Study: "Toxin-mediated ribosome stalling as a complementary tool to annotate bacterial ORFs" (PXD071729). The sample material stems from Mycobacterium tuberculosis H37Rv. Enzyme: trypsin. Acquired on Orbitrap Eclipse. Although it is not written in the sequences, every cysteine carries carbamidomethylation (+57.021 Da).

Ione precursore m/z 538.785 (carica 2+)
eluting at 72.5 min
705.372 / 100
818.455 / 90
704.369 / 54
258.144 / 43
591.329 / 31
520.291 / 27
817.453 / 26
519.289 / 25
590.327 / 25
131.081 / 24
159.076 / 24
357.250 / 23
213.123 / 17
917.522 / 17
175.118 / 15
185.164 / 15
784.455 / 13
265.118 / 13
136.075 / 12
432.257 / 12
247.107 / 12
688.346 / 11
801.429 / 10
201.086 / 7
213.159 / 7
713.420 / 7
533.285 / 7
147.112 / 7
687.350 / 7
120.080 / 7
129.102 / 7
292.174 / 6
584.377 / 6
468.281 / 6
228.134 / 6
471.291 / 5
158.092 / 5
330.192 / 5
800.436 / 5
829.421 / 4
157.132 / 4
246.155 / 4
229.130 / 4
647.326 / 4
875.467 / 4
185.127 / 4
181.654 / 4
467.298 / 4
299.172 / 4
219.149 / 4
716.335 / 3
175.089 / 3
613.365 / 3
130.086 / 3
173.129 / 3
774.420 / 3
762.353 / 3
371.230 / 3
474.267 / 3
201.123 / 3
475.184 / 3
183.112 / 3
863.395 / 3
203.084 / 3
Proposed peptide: EYAEVQPLK
ID confidence: very likely, 90%
Modifications: none | Chemical formula: C49H77N11O16 | Matched intensity: 13% | Bonds covered: 6 of 8 | From protein: Adenosylhomocysteinase (ahcY, P9WGV3) | Residues: 52-60 | Neutral mass: 1075.555 Da | Order not shown by the fragments: V5-Q6, P7-L8
Ions assigned:
  129.102 y1-H2O
  130.086 y1-NH3
  136.075 imm. Y
  147.112 y1
  265.118 a2
  357.250 y3
  467.298 y4-H2O
  468.281 y4-NH3
  474.267 y8++
  475.184 b4-H2O
  584.377 y5
  713.420 y6
  784.455 y7
Likely also present: SAVLNASSVAR, charge 2, m/z 537.80; its peaks: b2 159.076, y1 175.118, y2 246.155, b3 258.144, b4 371.230, y4 432.257, y5 519.289, y6 590.327, y7 704.369, y8 817.453